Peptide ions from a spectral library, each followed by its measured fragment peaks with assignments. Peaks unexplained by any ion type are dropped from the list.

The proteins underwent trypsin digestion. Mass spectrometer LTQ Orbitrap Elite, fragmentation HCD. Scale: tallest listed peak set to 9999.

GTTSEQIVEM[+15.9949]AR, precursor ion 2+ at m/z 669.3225
175.120=3415 = y1|242.114=3184 = b3-H2O|246.158=1409 = y2|522.236=5625 = y4|557.303=3940 = y5-CH4SO|621.304=9999 = y5|734.393=5971 = y6|798.455=3387 = y7-CH4SO|862.443=7322 = y7|991.488=2369 = y8|
1078.536=3453 = y9|1179.573=1302 = y10
Match confidence: 99%

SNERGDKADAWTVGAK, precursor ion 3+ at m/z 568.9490
129.102=9999 = y1-H2O|130.086=3217 = y1-NH3|147.113=6136 = y1|159.091=4027 = immonium W|201.124=7160 = y2-NH3|228.133=2342 = int VGA|275.171=3369 = y3|420.701=3600 = b8-H2O(2+)|429.708=6514 = b8(2+)|451.216=2849 = y9-NH3(2+)|
475.286=3098 = y5|487.223=5084 = b4|522.735=2204 = b10(2+)|562.947=3157 = parent-H2O(3+)|659.268=3299 = b6|661.359=3070 = y6|732.400=4602 = y7|847.434=4105 = y8|901.434=3878 = y9-NH3
Match confidence: 99%